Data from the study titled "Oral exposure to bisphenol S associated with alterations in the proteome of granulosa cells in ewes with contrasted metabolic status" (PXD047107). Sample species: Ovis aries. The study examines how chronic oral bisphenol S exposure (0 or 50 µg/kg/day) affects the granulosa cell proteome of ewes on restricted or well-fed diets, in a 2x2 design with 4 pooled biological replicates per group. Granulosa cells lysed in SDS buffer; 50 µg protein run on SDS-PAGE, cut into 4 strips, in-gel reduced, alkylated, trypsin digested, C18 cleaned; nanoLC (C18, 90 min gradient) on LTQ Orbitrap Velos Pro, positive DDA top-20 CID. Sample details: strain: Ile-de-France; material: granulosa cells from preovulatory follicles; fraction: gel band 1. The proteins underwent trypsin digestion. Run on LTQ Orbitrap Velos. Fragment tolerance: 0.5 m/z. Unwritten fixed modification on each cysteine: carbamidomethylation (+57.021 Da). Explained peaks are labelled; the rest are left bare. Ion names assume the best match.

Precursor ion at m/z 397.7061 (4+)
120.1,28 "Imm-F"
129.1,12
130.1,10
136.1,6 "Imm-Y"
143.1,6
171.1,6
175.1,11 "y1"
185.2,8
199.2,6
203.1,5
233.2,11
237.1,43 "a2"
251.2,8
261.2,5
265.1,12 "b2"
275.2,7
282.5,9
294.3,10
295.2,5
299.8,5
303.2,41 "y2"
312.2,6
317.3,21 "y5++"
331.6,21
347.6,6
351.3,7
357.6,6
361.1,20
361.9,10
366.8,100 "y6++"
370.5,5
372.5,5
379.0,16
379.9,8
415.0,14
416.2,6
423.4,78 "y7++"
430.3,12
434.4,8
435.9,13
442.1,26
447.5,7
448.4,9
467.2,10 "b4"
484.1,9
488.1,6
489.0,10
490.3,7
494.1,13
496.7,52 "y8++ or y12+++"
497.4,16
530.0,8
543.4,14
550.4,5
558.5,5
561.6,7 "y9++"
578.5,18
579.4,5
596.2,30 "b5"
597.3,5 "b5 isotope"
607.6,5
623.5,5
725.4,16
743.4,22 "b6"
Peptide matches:
1. TYDSEFLVSKDKR (prob. 99%)
PTMs: none; Monoisotopic mass: 1586.7940 Da; Precursor error: +0.8 ppm; From protein: Uncharacterized protein (A0AC11BDH1); Protein positions: 282-294; Neutral mass: 1586.795 Da; Order not fixed by the main ion series: T1-Y2, D3-S4, S9-D11